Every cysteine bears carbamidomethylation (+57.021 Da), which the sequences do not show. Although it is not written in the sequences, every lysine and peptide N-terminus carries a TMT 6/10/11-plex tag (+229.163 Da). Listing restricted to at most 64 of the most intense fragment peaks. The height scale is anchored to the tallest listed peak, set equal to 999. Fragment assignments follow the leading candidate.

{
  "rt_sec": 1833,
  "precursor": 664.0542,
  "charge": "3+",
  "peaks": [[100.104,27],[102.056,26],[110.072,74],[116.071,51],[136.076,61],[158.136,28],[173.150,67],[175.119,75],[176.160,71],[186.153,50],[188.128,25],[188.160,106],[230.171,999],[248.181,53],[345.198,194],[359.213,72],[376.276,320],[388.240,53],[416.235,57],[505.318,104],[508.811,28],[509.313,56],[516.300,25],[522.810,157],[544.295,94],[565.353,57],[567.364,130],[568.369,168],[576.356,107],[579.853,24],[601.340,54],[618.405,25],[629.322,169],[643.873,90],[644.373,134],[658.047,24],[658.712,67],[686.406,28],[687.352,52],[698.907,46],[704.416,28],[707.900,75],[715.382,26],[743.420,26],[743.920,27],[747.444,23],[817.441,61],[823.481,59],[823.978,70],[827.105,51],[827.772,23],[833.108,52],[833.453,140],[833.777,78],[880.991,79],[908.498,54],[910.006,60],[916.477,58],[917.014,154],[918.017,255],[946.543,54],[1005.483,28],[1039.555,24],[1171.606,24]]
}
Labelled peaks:
ion	m/z
y1	376.28
y2	505.32
y3	576.36
y4	704.42
y5	833.45
y6	946.54
y10++	823.48
b1	345.20
b2	416.24
b3	544.30
b4	687.35
b5++	522.81
b7++	643.87
b8++	707.90
b9++	743.42
y4-H2O	686.41
a2	388.24
a3	516.30
prec-H2O+++	658.05
immonium E	102.06
whole tag	230.17
b7++ isotope	644.37
b9++ isotope	743.92
y10++ isotope	823.98
Ranking:
#1 DAQE[+14.0157]KLEQAEK [probable]
Modified residues: methylation on E4
Calculated mass: 1989.1351 Da
Error: +2.8 ppm
Matched intensity: 53%
Bonds covered: 10 of 10
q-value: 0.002
Taxon: Mus musculus
Neutral mass: 1989.141 Da

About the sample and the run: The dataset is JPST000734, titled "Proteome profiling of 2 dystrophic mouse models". Sample: Mus musculus. Experimental condition: strain: C57BL/6 background; material: tibialis anterior muscle; health: mixed: healthy and Duchenne muscular dystrophy models; time: 80 weeks of age; multiplexed genotypes: wild type, mdx, mdx52 (3 mice each); fraction: IEF fraction 64. For digestion, trypsin was used. Recorded with HCD fragmentation (instrument: Q Exactive).